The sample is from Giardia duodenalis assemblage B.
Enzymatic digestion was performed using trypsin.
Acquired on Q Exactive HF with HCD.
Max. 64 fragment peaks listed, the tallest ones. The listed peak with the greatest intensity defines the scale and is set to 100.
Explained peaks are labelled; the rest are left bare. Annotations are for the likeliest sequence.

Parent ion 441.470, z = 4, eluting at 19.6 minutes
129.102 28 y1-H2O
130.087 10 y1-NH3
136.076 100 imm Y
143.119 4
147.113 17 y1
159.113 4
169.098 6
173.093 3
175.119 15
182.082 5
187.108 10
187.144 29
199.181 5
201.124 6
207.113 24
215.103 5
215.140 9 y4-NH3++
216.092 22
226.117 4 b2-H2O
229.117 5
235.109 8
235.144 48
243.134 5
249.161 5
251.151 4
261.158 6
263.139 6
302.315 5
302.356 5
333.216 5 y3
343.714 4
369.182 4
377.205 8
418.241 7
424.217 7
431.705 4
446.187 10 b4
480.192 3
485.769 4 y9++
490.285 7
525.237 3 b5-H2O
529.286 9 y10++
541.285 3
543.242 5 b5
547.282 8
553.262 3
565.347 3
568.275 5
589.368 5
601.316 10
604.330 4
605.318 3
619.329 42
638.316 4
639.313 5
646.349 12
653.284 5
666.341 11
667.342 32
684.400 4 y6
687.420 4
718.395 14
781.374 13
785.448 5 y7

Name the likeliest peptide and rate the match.
DKDSPYSGQTHTISVK
Match probability: 99%
Also possible: n/a
Another precursor seems to contribute: YVELTEK, charge 2, m/z 441.23; its peaks: b2 263.139, y3 377.205, y4 490.285, y5 619.329, y6 718.395